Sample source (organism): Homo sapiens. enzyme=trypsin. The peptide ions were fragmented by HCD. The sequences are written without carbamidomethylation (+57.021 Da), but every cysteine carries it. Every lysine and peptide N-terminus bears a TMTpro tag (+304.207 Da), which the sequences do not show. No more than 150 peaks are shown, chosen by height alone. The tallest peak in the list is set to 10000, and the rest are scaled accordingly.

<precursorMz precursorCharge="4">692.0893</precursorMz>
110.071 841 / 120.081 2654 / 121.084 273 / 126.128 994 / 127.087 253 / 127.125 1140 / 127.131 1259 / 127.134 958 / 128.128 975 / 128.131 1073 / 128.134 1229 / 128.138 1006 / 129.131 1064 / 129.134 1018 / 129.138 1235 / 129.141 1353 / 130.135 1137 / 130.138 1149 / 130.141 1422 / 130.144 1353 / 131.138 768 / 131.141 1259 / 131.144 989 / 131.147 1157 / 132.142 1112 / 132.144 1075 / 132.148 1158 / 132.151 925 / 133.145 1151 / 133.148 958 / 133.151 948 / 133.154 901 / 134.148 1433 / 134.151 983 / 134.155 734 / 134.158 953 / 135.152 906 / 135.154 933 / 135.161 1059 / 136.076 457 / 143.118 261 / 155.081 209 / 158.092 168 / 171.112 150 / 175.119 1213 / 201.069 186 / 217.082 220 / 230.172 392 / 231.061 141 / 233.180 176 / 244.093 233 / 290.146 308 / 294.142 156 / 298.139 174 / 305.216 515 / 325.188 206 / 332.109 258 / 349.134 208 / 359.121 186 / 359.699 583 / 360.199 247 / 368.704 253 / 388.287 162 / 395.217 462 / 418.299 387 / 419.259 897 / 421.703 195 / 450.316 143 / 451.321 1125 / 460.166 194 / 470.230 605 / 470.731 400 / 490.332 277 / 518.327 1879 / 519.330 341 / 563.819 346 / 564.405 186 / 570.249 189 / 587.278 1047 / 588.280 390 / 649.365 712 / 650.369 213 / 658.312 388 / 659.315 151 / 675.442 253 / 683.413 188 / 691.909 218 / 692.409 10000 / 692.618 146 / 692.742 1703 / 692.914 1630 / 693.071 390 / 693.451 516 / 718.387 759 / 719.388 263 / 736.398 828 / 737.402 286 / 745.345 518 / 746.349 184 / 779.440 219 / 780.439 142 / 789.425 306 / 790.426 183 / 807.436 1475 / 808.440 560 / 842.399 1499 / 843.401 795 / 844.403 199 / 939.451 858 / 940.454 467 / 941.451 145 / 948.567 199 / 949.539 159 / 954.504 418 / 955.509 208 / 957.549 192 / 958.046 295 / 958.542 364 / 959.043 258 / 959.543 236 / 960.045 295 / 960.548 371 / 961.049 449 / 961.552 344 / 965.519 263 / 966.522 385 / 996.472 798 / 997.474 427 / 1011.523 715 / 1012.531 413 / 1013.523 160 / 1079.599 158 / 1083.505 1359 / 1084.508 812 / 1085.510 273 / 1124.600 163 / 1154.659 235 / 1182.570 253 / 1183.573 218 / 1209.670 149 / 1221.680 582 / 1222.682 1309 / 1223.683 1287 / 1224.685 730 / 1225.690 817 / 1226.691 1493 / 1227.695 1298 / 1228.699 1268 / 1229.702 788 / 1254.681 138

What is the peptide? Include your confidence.
#1 NVMSAFGLTDDQVSGPPSAPAEDR: 0.99

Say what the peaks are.
120.081 Imm-F
518.327 b2
842.399 y8
807.436 b5
134.148 tag reporter
130.141 tag reporter
1083.505 y11
129.141 tag reporter
130.144 tag reporter
127.131 tag reporter
131.141 tag reporter
129.138 tag reporter
128.134 tag reporter
175.119 y1
132.148 tag reporter
131.147 tag reporter
133.145 tag reporter
130.138 tag reporter
127.125 tag reporter
130.135 tag reporter
132.142 tag reporter
132.144 tag reporter
128.131 tag reporter
129.131 tag reporter
135.161 tag reporter
587.278 y5
129.134 tag reporter
128.138 tag reporter
126.128 tag reporter
131.144 tag reporter
134.151 tag reporter
128.128 tag reporter
133.148 tag reporter
127.134 tag reporter
134.158 tag reporter
133.151 tag reporter
135.154 tag reporter
132.151 tag reporter
135.152 tag reporter
133.154 tag reporter
419.259 b1
939.451 y9
736.398 b4
1084.508 y11 13C
996.472 y10
843.401 y8 13C
131.138 tag reporter
718.387 b4-H2O
134.155 tag reporter
1011.523 b7
649.365 b3
470.230 y9^2
808.440 b5 13C
745.345 y7
305.216 cleaved tag
940.454 y9 13C
997.474 y10 13C
954.504 b6
1012.531 b7 13C
470.731 y9^2 13C
588.280 y5 13C
658.312 y6
519.330 b2 13C
290.146 y2
789.425 b5-H2O
737.402 b4 13C
490.332 a2
121.084 Imm-F 13C
1085.510 y11 13C2
719.388 b4-H2O 13C
143.118 int. GL-CO
332.109 int. TDD
127.087 int. GP-CO
1182.570 y12
244.093 int. DQ
217.082 int. TD
779.440 a5
1183.573 y12 13C
650.369 b3 13C
155.081 int. GP
955.509 b6 13C
844.403 y8 13C2
421.703 y8^2
460.166 int. TDDQ
570.249 y5-NH3
359.121 int. DDQ
746.349 y7 13C
790.426 b5-H2O 13C
298.139 int. PAE
158.092 y1-NH3
1124.600 b8
294.142 y5^2
659.315 y6 13C
171.112 int. GL
941.451 y9 13C2
780.439 a5 13C
231.061 int. DD

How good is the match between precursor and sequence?
The theoretical value, m/z 692.0897, yields a relative error of -0.6 ppm.

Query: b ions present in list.
b1, b2, b3, b4, b5, b6, b7 and b8.

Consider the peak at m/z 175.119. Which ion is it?
m/z 175.119 is labelled y1, which refers to the last residue (R), charge 1+.

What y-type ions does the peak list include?
y1, y2, y5, y6, y7, y8, y9, y10, y11 and y12.